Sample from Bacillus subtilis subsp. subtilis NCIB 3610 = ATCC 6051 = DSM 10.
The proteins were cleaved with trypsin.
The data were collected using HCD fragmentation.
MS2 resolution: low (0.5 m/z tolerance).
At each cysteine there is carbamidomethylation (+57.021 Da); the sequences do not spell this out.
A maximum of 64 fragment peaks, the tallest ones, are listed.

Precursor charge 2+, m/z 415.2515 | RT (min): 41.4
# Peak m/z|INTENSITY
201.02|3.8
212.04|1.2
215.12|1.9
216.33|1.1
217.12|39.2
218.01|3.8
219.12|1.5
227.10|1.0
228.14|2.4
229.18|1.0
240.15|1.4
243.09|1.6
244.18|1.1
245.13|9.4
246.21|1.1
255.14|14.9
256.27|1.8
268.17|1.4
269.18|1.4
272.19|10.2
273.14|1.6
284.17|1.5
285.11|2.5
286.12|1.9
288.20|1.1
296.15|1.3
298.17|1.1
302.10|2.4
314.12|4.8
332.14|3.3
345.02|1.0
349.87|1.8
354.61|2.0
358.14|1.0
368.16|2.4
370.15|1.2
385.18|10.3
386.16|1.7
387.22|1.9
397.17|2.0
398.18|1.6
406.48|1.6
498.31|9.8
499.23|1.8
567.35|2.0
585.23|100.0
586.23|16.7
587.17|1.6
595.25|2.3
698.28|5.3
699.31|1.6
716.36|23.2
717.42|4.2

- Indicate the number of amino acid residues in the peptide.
  The peptide has 7 residues.

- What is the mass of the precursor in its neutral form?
  828.488 Da; that is (m/z − 1.00728) times 2.

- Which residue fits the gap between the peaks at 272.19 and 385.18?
  The spacing comes out at 112.99. That corresponds to leucine or isoleucine (L/I), residue mass 113.08.

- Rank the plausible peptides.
    LMSLLPR [0.99]

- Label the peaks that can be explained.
  y2+ (272.19), y3+ (385.18), y4+ (498.31), y5+ (585.23), y6+ (716.36), b2+ (245.13), b3+ (332.14), y2-NH3+ (255.14), y3-NH3+ (368.16), y5-H2O+ (567.35), y6-H2O+ (698.28), b3-H2O+ (314.12), a2+ (217.12), y3+ M+1 (386.16), y4+ M+1 (499.23), y5+ M+1 (586.23), y6+ M+1 (717.42)